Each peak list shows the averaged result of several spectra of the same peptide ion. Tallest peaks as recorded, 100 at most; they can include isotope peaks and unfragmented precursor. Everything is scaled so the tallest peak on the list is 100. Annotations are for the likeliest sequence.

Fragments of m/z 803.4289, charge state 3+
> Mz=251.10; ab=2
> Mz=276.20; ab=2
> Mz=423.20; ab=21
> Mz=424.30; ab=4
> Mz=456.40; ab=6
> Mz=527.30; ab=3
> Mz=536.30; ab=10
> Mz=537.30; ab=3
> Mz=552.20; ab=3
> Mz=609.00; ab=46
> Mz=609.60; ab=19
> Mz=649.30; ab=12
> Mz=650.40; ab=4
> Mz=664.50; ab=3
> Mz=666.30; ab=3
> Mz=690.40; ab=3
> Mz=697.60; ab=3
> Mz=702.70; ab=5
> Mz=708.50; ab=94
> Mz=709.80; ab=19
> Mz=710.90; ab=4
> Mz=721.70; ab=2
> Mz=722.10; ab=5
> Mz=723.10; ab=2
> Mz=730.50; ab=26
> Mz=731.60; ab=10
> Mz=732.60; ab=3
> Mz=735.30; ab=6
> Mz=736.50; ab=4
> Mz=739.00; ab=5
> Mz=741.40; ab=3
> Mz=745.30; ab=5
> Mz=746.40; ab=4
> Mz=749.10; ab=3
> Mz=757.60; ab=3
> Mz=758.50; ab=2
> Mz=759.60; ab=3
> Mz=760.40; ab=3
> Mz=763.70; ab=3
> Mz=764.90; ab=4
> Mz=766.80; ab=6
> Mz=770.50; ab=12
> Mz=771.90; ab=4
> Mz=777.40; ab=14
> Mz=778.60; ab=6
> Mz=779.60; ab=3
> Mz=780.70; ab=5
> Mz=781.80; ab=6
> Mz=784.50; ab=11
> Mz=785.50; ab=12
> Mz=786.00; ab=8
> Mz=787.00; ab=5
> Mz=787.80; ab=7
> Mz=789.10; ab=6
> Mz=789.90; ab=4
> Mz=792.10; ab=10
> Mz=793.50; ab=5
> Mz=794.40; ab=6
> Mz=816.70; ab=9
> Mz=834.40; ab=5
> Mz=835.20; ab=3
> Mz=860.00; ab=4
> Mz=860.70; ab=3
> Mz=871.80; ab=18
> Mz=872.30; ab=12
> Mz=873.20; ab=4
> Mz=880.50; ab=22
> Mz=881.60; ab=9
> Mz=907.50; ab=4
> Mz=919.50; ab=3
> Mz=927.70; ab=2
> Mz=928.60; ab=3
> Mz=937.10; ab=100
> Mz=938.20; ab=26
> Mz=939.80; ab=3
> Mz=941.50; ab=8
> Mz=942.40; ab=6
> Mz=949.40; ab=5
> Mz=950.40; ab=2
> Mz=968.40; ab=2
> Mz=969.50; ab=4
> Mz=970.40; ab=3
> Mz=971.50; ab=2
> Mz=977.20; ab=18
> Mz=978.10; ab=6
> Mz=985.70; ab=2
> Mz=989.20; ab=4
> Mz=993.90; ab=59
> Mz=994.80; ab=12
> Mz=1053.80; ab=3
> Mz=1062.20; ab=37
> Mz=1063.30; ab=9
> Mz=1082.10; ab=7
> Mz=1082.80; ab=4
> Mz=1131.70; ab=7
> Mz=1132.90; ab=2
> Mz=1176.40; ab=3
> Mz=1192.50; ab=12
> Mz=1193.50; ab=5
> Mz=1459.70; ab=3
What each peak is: y4 (456.40); y5 (527.30); y6 (690.40); y10²⁺ (609.00); y11²⁺ (666.30); y12 (1459.70); y12²⁺ (730.50); y14²⁺ (816.70); y15²⁺ (880.50); y16²⁺ (937.10); y17²⁺ (993.90); y18²⁺ (1062.20); y18³⁺ (708.50); y19³⁺ (770.50); b3 (423.20); b4 (536.30); b5 (649.30); b6 (777.40); b7 (834.40); b8 (949.40); b10 (1192.50); b14²⁺ (860.00); b15²⁺ (941.50); b16²⁺ (977.20); b18²⁺ (1082.10); b19²⁺ (1131.70); b6-NH3 (760.40); b3 13C (424.30); b4 13C (537.30); b5 13C (650.40); b6 13C (778.60); b8 13C (950.40); b10 13C (1193.50)
Best hit: VWHILQGDQDLREQYAPLVK, 0.99
Elemental formula: C110H170N30O31 | Share of listed intensity explained: 60% | Protein: Ribonuclease R (rnr, P21499) | Residues: 386-405

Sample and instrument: The sample is from Escherichia coli. MS/MS fragmentation: CID. Fragment masses are of low resolution, good to about 0.5 m/z.